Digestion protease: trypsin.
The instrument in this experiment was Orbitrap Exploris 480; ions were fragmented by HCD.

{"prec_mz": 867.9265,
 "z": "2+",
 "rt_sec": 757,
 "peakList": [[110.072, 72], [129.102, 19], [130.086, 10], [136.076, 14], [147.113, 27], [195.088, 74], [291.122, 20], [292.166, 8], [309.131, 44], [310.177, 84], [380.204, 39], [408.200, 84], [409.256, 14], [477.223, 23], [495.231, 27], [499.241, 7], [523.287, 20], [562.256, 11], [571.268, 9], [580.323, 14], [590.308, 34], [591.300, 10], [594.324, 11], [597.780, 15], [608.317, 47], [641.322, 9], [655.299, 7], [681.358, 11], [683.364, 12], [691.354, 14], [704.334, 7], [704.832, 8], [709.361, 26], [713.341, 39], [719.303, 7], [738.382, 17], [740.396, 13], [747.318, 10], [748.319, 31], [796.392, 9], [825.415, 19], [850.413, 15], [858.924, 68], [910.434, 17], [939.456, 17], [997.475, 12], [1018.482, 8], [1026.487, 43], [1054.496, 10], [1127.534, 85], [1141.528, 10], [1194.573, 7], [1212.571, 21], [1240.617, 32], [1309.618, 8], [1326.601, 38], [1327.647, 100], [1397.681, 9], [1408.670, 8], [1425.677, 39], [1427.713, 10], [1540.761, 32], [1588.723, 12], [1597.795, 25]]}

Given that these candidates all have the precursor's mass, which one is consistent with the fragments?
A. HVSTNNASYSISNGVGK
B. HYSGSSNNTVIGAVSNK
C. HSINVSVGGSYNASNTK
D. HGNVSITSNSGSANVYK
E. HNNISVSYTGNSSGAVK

Candidate D.

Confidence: 0.99
Marked peaks: 110.072 imm(H), 129.102 y1-H2O, 130.086 y1-NH3, 136.076 imm(Y), 147.113 y1, 195.088 b2, 291.122 b3-H2O, 292.166 y2-H2O, 309.131 b3, 310.177 y2, 380.204 a4, 408.200 b4, 477.223 b5-H2O, 495.231 b5, 499.241 b10(2+), 523.287 y4, 562.256 b12-H2O(2+), 571.268 b12(2+), 580.323 a6, 590.308 b6-H2O, 594.324 y5, 597.780 b13-H2O(2+), 608.317 b6, 655.299 b14-NH3(2+), 681.358 y6, 691.354 b7-H2O, 704.334 b15-H2O(2+), 704.832 b15-NH3(2+), 709.361 b7, 713.341 b15(2+), 738.382 y7, 796.392 b8, 825.415 y8, 858.924 precursor-H2O(2+), 910.434 b9, 939.456 y9, 997.475 b10, 1026.487 y10, 1054.496 b11, 1127.534 y11, 1141.528 b12, 1212.571 b13, 1240.617 y12, 1326.601 b14, 1327.647 y13, 1397.681 a15, 1425.677 b15, 1540.761 y15, 1588.723 b16, 1597.795 y16